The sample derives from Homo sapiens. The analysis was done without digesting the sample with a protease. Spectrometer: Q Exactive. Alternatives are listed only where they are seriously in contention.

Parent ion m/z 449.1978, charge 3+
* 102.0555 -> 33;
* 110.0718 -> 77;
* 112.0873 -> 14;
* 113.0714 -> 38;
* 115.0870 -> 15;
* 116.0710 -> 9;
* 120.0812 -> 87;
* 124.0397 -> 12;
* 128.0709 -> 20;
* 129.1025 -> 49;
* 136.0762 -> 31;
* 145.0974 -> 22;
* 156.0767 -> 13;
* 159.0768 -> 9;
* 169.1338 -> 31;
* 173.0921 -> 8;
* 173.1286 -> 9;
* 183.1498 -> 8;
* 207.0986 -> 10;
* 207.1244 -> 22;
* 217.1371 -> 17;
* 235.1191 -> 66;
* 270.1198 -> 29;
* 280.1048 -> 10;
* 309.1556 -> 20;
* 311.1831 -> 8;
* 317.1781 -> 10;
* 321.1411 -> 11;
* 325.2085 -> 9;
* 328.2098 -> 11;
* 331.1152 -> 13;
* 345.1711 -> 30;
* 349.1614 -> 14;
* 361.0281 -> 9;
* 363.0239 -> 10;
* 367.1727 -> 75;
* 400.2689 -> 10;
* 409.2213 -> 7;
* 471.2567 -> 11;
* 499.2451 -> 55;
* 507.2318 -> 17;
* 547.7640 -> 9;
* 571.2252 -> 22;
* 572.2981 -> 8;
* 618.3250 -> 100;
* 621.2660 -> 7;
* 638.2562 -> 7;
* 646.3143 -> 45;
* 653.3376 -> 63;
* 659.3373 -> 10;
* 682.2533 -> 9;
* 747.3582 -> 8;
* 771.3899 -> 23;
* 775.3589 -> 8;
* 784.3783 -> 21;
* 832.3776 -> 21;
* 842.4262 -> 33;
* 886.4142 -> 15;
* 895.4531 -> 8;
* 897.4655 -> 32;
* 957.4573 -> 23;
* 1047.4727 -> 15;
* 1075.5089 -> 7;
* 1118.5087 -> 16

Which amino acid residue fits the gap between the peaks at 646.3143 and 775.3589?
The spacing of 129.0446 matches glutamate (E), whose residue mass is 129.0426.

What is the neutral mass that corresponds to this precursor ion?
Result 1344.572 Da; calc: (m/z − 1.00728) × 3.

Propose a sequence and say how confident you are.
- GMRPGFEGM[+15.9949]PHN (0.99)

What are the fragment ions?
- 102.0555: E immonium
- 110.0718: H immonium
- 112.0873: R-NH3 immonium
- 120.0812: F immonium
- 270.1198: y2
- 311.1831: int. RPG
- 317.1781: a3
- 345.1711: b3
- 349.1614: y3-H2O
- 367.1727: y3
- 499.2451: b5
- 507.2318: y5-CH4SO
- 571.2252: y5
- 646.3143: b6
- 747.3582: a7
- 775.3589: b7
- 832.3776: b8